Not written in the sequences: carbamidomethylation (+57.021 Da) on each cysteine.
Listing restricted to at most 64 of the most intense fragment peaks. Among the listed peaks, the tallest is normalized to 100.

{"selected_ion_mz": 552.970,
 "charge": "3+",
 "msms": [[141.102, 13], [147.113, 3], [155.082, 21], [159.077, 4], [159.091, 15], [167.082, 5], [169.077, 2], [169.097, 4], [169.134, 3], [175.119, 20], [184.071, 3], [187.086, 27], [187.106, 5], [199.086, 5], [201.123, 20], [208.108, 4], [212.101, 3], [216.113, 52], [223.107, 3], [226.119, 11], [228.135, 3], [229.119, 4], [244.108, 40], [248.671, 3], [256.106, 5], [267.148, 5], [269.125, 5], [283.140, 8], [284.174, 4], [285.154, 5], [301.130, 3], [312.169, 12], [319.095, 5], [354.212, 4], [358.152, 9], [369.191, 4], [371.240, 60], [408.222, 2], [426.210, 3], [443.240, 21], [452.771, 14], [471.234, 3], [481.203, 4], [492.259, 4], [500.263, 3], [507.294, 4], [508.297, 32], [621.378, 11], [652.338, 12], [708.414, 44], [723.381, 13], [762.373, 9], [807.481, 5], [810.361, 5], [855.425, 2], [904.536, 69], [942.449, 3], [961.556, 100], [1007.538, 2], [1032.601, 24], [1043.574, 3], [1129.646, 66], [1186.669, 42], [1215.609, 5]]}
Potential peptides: {"GWGGLGPAGPVSIHPVR": "very high, 99%"}
Mods: none
Formula: C76H117N23O19
Calculated mass: 1655.8896 Da
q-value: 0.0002
Protein's organism: Caenorhabditis elegans
Annotated peaks: {"int PA-CO": 141.102, "int GP": 155.082, "immonium W": 159.091, "int PA": 169.097, "y1+": 175.119, "int VS": 187.106, "int SI": 201.123, "a2+": 216.113, "int GPA": 226.119, "int GGL": 228.135, "b2+": 244.108, "int GPAG": 283.140, "int GGLG": 285.154, "b3+": 301.130, "y3-NH3+": 354.212, "b4+": 358.152, "y3+": 371.240, "a5+": 443.240, "y8++": 452.771, "b5+": 471.234, "y4+": 508.297, "y5+": 621.378, "y6+": 708.414, "y7+": 807.481, "y8+": 904.536, "y9+": 961.556, "y10+": 1032.601, "y11+": 1129.646, "y12+": 1186.669}

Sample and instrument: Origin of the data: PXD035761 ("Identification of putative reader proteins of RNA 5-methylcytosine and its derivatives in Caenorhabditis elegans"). Source organism: Caenorhabditis elegans. Sample details: material: whole worm lysate, RNA bait pulldown; time: gravid adult; medium: NGM plates with E. coli HB101. Protease: trypsin. Acquisition instrument: Q Exactive. Where isotope peaks gave a fragment's charge, it was converted to its singly charged m/z.